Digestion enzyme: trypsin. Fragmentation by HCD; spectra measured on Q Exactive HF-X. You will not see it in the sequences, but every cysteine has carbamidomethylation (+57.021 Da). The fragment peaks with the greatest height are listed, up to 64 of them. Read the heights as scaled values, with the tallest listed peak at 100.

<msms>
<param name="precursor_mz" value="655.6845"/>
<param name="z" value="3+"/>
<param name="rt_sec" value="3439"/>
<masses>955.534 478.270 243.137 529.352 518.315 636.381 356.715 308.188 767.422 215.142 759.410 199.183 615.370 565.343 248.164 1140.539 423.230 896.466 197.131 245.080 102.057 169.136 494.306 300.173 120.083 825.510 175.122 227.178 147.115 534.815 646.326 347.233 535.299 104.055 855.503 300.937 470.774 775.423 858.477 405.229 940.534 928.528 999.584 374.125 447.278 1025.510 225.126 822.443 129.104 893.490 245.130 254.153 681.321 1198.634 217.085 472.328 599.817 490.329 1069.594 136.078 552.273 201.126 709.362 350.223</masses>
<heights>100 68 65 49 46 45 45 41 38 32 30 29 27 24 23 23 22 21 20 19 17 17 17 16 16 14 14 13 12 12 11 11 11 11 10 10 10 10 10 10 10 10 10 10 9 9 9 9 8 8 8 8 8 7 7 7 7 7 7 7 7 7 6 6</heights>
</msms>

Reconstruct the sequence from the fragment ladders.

Precursor at m/z 655.6845 and 3+, hence neutral mass 1964.032 Da.

y series from the C-terminal end, starting value H2O + H+ (19.018):
y1 147.115: +128.097 = K
y2 248.164: +101.049 = T
y3 347.233: +99.069 = V
y4 494.306: +147.073 = F
y5 565.343: +71.037 = A
y6 636.381: +71.038 = A
y7 767.422: +131.041 = M
y8 896.466: +129.044 = E
y9 1025.510: +129.044 = E
y10 1140.539: +115.029 = D
Interval from the last y ion to the full peptide (MH+): 824.50 = a gap, left open

b ions, from the N-terminus, starting at a proton (1.007):
b? 405.229: +404.222 = a gap, left open
b? 518.315: +113.086 = L/I
b? 615.370: +97.055 = P
b? 825.510: +210.140 = a mass that would fit L/I + P
b? 940.534: +115.024 = D
b? 1198.634: +258.100 = a mass that would fit E + E

Sequence with mass gaps: [404.222 Da]LP[210.140 Da]DEEMAAFVTK. L = Leu or Ile.

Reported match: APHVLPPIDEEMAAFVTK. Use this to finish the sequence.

Gap 404.222 -> APHV (404.217)
Gap 210.140 -> PI (210.137)
The peptide's calculated mass is 1964.008 Da.

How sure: 99%
Assignments: 518.315 (b5), 636.381 (y6), 356.715 (b7^2), 308.188 (b6^2), 767.422 (y7), 615.370 (b6), 565.343 (y5), 248.164 (y2), 1140.539 (y10), 423.230 (PPID internal), 896.466 (y8), 102.057 (Imm-E), 494.306 (y4), 120.083 (Imm-F), 825.510 (b8), 147.115 (y1), 347.233 (y3), 535.299 (b10^2), 104.055 (Imm-M), 470.774 (b9^2), 405.229 (b4), 940.534 (b9), 374.125 (DEE internal), 447.278 (PHVL internal), 1025.510 (y9), 129.104 (y1-18), 681.321 (PPIDEE internal), 1198.634 (b11), 599.817 (b11^2), 552.273 (PPIDE internal), 350.223 (HVL internal)
Likely interfering peptide: ELLPVIDNLER, charge 2, m/z 655.88; its peaks: 175.122 (y1), 243.137 (b2), 646.326 (y5), 759.410 (y6), 858.477 (y7), 955.534 (y8)